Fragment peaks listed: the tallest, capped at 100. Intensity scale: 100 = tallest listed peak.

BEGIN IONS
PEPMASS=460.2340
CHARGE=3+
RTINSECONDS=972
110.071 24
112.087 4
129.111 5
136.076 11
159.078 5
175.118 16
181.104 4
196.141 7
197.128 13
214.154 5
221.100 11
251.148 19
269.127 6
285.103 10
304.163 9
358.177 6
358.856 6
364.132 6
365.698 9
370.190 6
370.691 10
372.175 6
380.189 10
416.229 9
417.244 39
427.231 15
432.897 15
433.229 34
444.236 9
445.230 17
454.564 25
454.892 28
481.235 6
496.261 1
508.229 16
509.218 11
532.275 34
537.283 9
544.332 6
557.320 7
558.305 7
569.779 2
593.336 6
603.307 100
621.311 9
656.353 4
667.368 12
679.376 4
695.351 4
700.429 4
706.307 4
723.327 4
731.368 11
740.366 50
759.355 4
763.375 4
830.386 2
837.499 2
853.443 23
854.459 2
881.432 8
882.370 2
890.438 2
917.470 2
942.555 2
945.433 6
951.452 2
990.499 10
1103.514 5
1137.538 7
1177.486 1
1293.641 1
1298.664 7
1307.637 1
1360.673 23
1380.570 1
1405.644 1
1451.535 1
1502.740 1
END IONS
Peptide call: QLM[Oxidation]HLHADLER
Confidence: 99%
Alternatives: none in contention
Theoretical neutral mass: 1377.6823 Da
Mass error: -1.6 ppm
Bond coverage: 9 of 10
Measured neutral mass: 1377.680 Da
Stretches of unproven order: Q1-L2
Assigned peaks: imm. H (110.07), imm. R-NH3 (112.09), y1 (175.12), a2 (214.15), internal HL (251.15), internal M[Oxidation]H (285.10), y2 (304.16), y6 2+ (370.69), b6-NH3 2+ (380.19), y3 (417.24), y7 2+ (427.23), parent-NH3 3+ (454.56), b4-H2O (508.23), b4-NH3 (509.22), y4 (532.28), y5 (603.31), b5-H2O (621.31), y6 (740.37), b6-NH3 (759.36), b7-NH3 (830.39), y7 (853.44), b8-NH3 (945.43), y8 (990.50), y9 (1137.54)

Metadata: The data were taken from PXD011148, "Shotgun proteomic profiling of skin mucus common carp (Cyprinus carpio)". Species sampled: Cyprinus carpio. Sample conditions: material: skin mucus; treatment: non-exposed control; group: non-exposed control. Protease for the digest: trypsin. The instrument used was TripleTOF 5600.